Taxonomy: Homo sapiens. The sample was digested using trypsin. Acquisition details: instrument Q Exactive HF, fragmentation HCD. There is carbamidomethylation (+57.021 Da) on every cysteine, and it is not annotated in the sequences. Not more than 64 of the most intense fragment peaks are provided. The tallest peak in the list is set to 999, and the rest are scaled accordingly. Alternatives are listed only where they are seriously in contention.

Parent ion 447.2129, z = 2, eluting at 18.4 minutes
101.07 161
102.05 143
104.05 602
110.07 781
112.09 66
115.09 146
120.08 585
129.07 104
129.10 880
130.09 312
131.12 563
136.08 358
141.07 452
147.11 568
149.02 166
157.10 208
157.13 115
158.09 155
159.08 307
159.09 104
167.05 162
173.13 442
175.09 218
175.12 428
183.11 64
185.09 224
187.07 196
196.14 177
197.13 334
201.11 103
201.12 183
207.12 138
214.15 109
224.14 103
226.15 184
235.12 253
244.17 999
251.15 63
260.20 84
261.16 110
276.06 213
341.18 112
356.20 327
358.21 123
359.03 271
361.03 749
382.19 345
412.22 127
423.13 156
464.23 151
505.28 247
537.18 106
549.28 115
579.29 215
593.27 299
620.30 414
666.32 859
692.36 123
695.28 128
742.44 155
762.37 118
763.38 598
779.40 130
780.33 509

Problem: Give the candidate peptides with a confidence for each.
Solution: LCDFNPK - 99%

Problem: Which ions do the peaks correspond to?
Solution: 120.08 Imm-F; 129.10 y1-H2O; 130.09 y1-NH3; 147.11 y1; 226.15 y2-H2O; 244.17 y2; 341.18 y3-NH3; 358.21 y3; 423.13 internal CDF; 505.28 y4; 620.30 y5; 780.33 y6

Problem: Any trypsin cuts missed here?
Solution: No missed cleavages.